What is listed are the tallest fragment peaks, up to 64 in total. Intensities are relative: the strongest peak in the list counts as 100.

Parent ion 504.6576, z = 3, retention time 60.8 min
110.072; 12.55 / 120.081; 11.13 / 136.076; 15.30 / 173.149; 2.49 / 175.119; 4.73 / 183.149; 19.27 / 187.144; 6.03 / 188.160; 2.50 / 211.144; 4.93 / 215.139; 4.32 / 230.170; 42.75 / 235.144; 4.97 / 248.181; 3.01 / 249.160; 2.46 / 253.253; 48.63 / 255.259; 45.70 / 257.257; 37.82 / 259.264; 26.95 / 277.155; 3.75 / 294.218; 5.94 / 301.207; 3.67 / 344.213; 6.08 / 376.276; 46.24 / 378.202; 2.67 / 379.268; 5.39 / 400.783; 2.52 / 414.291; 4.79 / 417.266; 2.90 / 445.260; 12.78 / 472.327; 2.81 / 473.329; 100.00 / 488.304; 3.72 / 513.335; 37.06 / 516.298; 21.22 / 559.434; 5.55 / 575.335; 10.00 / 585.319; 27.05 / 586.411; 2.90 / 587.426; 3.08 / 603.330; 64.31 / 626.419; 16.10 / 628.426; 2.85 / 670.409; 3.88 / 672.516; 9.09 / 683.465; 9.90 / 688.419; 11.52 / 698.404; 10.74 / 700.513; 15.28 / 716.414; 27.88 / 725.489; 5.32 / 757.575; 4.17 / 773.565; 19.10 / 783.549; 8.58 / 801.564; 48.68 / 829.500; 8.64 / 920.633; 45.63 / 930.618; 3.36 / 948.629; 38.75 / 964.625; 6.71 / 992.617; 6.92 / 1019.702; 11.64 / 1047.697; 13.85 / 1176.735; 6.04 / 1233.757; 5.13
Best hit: [TMT6plex]-NTASILPLPK[TMT6plex]
Est. probability: 90%
Other possibilities: [TMT6plex]-NTASLLPLPK[TMT6plex] (5%)
Molecular formula: C64[13C]8H124N14[15N]2O18 | Calculated mass: 1510.9489 Da | Error: +1.4 ppm | Intensity explained: 40% | Bond coverage: 9 of 9 | Residues whose order the peaks leave open: none
Ion assignments, assuming the first: cleaved tag at 230.17, b1 at 344.21, y1 at 376.28, a2 at 417.27, b2 at 445.26, y2 at 473.33, a3 at 488.30, b3 at 516.30, a4 at 575.34, b4-H2O at 585.32, y3 at 586.41, b4 at 603.33, y4 at 683.47, a5 at 688.42, b5-H2O at 698.40, b5 at 716.41, b6 at 829.50

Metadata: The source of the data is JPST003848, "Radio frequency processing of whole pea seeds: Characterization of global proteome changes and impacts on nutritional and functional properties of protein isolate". Sample from Lathyrus oleraceus subsp. oleraceus. The protease used was trypsin. Recorded on Q Exactive.